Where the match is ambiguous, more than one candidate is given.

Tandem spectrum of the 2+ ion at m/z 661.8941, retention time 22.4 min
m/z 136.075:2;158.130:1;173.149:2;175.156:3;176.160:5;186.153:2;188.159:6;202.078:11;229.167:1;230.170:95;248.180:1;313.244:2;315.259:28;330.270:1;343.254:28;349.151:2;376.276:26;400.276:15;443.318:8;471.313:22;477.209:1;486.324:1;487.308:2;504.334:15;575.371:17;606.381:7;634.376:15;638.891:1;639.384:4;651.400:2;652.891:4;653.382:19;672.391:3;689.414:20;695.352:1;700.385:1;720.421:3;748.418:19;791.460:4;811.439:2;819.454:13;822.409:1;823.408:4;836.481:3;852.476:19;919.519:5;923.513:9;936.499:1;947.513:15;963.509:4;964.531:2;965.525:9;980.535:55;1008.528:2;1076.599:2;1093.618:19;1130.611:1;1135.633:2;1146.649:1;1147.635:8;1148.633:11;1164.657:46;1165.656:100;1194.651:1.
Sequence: (tmt)-IGAYNAQK(tmt) - 0.99
Calculated mass: 1321.7760 Da | Error: -1.8 ppm | Share of listed intensity explained: 65% | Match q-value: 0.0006
Annotation:
230.170  intact tag
980.535  y7
315.259  a1
343.254  b1
376.276  y1
471.313  b3
689.414  y4
748.418  b5
852.476  y5
653.382  precursor-NH3²⁺
575.371  y3
504.334  y2
634.376  b4
400.276  b2
947.513  b7
819.454  b6
923.513  y6
443.318  a3
606.381  a4
919.519  a7
791.460  a6
963.509  y7-NH3
652.891  precursor-H2O²⁺
672.391  y4-NH3
720.421  a5
487.308  y2-NH3
136.075  immonium Y
349.151  int AYN
486.324  y2-H2O
477.209  int YNAQ

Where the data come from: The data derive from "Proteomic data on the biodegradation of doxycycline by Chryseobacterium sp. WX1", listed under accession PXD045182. Taxon: Chryseobacterium sp. P567. Enzyme used for proteolysis: trypsin. The peptide ions were fragmented by HCD; the mass spectrometer was Orbitrap Exploris 480.